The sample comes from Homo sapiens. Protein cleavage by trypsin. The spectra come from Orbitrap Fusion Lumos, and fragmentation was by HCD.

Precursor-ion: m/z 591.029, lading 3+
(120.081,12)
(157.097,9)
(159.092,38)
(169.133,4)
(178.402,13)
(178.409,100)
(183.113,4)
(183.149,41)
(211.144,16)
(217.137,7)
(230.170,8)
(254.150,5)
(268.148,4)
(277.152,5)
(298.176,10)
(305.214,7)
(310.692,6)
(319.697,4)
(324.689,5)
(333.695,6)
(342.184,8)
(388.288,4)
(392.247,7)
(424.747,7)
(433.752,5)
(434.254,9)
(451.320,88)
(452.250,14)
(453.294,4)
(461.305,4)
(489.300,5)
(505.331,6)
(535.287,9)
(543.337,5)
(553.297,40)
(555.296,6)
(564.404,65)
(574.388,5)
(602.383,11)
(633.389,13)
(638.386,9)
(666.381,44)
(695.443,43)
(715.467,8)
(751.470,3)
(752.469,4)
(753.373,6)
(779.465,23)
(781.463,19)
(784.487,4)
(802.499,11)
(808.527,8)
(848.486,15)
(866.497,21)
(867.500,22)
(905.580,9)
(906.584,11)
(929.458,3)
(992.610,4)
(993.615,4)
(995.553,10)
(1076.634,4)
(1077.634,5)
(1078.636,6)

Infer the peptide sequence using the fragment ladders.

For the precursor at m/z 591.029 in charge state 3+, the neutral mass is 1770.065 Da.

The y ladder begins at 19.018 (water plus a proton) and is read from the C-terminus:
y1 451.320: +432.302 = K(+304.21)
y2 564.404: +113.084 = L/I
y3 695.443: +131.039 = M
y4 808.527: +113.084 = L/I
y5 905.580: +97.053 = P
y6 992.610: +87.030 = S
Delta mass, final y ion to intact peptide (MH+): 778.46 = residues left unassigned

b series, read from the N-terminus, starting from a proton (1.007):
b1 452.250: +451.243 = M(+15.99) with the terminal +304.21
b2 553.297: +101.047 = T
b3 666.381: +113.084 = L/I
b4 779.465: +113.084 = L/I
b5 866.497: +87.032 = S
b7 1076.634: +210.137 = perhaps L/I + P (order unknown)
Delta mass, final b ion to full peptide (MH+ minus water): 676.43 = residues left unassigned

Spectrum assigned to (tmtpro)-M(ox)TLISPLMLK(tmtpro) (calc. 1770.064 Da). Telling L from I takes more than these masses.

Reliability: 0.99
Annotation:
451.320  y1
564.404  y2
695.443  y3
808.527  y4
905.580  y5
453.294  y5++
992.610  y6
452.250  b1
553.297  b2
666.381  b3
779.465  b4
866.497  b5
1076.634  b7
489.300  b2-CH4SO
535.287  b2-H2O
602.383  b3-CH4SO
715.467  b4-CH4SO
802.499  b5-CH4SO
848.486  b5-H2O
638.386  a3
751.470  a4
183.149  int(PL-CO)
211.144  int(PL)
298.176  int(ISP)
342.184  int(PLM)
305.214  intact tag
867.500  b5 M+1
906.584  y5 M+1
993.615  y6 M+1
1077.634  b7 M+1
1078.636  b7 M+2